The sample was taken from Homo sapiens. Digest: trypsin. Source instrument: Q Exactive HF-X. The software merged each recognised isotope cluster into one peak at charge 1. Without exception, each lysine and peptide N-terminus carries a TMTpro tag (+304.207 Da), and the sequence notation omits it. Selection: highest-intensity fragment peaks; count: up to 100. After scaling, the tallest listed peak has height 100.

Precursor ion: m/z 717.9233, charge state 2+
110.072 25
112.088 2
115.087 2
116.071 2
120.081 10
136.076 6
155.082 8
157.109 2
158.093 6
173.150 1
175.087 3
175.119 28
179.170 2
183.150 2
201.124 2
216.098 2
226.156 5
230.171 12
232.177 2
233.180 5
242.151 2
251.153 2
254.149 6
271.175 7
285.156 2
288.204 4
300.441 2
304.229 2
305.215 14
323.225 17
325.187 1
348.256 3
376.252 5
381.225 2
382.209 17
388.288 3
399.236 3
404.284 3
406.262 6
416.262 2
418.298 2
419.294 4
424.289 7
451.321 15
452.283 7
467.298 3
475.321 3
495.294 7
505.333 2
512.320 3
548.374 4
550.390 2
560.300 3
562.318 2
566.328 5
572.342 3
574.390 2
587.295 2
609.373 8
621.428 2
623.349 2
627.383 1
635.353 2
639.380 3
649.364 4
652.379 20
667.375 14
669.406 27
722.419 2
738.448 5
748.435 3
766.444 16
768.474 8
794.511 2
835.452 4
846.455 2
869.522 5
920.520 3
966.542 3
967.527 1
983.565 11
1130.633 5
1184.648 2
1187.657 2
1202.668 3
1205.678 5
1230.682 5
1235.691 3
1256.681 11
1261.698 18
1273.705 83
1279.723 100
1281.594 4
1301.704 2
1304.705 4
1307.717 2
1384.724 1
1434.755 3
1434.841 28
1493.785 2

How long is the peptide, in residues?
Length: 10 residues.

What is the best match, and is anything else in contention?
FNTVPGVQLR [confident]

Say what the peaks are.
imm. R-NH3 = 112.088, imm. F = 120.081, y1-H2O+ = 157.109, y1-NH3+ = 158.093, y1+ = 175.119, int(VPG) = 254.149, y2-NH3+ = 271.175, int(GVQ) = 285.156, y2+ = 288.204, intact tag = 305.215, int(PGVQ) = 382.209, y3-NH3+ = 399.236, y3+ = 416.262, a1+ = 424.289, b1+ = 452.283, int(PGVQL) = 495.294, b2+ = 566.328, a3+ = 639.380, b3-H2O+ = 649.364, y6-NH3+ = 652.379, b3+ = 667.375, y6+ = 669.406, a4+ = 738.448, b4-H2O+ = 748.435, b4+ = 766.444, y7+ = 768.474, y8+ = 869.522, b6+ = 920.520, y9-NH3+ = 966.542, y9+ = 983.565, prec+ = 1434.841